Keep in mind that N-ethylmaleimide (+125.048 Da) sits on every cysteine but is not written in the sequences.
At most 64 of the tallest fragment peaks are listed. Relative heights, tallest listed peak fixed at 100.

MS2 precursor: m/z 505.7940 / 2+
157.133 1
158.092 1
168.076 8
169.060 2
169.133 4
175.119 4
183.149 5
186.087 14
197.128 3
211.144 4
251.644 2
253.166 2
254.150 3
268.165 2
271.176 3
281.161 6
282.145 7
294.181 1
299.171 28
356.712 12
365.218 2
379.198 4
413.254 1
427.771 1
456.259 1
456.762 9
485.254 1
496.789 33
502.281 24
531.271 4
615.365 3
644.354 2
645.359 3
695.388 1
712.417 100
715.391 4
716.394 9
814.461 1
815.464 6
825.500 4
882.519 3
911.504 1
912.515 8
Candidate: QGIPLPVMR [confident, 99%]
PTMs: none
Elemental formula: C45H79N13O11S
Calculated mass: 1009.5743 Da
Share of listed intensity explained: 82%
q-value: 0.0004
Neutral mass: 1009.573 Da
Order not fixed by the main ion series: P6-M8
Peak labels: a2 158.09, b2-H2O 168.08, b2-NH3 169.06, internal PV-CO 169.13, y1 175.12, internal IP-CO 183.15, b2 186.09, internal PV 197.13, internal IP 211.14, y4^2 251.64, internal GIP 268.17, a3 271.18, b3-H2O 281.16, b3-NH3 282.15, b3 299.17, y6^2 356.71, b4-NH3 379.20, y7^2 413.25, y4-NH3 485.25, parent-H2O^2 496.79, y4 502.28, y5 615.37, y6-NH3 695.39, y6 712.42, y7 825.50, y8 882.52

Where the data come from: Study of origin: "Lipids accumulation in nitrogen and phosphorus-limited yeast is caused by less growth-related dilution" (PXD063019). The study's record names Yarrowia lipolytica and Rhodotorula toruloides. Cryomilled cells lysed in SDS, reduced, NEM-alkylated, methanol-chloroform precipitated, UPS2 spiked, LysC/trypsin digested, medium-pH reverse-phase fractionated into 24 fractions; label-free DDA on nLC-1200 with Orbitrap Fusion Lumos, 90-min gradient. Conditions of this sample: strain: IFO0880; material: cells; method: label-free data-dependent acquisition, Orbitrap Fusion Lumos. The digest was prepared with trypsin. How were the ions fragmented? By HCD.